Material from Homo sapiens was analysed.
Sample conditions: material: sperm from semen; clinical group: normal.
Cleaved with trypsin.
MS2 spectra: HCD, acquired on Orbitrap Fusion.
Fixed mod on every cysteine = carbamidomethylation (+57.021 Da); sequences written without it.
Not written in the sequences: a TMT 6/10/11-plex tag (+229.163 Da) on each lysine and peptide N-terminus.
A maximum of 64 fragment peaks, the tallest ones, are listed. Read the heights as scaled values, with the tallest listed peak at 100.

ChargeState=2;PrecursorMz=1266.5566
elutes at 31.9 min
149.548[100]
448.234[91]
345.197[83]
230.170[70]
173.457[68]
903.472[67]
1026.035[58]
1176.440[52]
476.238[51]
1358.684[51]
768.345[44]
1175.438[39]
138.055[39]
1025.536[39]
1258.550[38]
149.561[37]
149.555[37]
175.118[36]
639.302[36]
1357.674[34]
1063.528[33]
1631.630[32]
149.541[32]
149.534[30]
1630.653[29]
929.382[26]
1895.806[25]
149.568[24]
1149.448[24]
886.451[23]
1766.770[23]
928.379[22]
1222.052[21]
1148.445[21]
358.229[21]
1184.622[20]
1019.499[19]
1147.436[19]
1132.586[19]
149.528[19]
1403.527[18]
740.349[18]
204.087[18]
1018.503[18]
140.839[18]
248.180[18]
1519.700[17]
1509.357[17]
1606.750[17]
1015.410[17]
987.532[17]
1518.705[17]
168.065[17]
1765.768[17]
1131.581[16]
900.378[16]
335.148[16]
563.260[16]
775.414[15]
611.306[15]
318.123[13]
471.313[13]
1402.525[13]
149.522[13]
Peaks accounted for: 175.12 y1, 230.17 whole tag, 318.12 y2-NH3, 335.15 y2, 345.20 b1, 448.23 y3, 476.24 b2, 563.26 y4, 611.31 a3, 639.30 b3, 740.35 a4, 768.35 b4, 775.41 y6, 886.45 y7-NH3, 900.38 a5, 903.47 y7, 928.38 b5, 1015.41 b6, 1018.50 y8, 1019.50 y8 isotope, 1131.58 y9, 1132.59 y9 isotope, 1147.44 a7, 1148.45 a7 isotope, 1149.45 a7 2nd isotope, 1175.44 b7, 1176.44 b7 isotope, 1357.67 y11, 1358.68 y11 isotope
What it could be:
#1 DMYECSCPELDQLVDICR	99%
Elemental formula: C101[13C]4H167N26[15N]O37S4
Error: -0.7 ppm
Intensity explained: 50%
Bonds covered: 15 of 17
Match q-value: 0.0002
Organism: Homo sapiens
Precursor neutral mass: 2531.099 Da
Order not fixed by the main ion series: P8-E9, L13-V14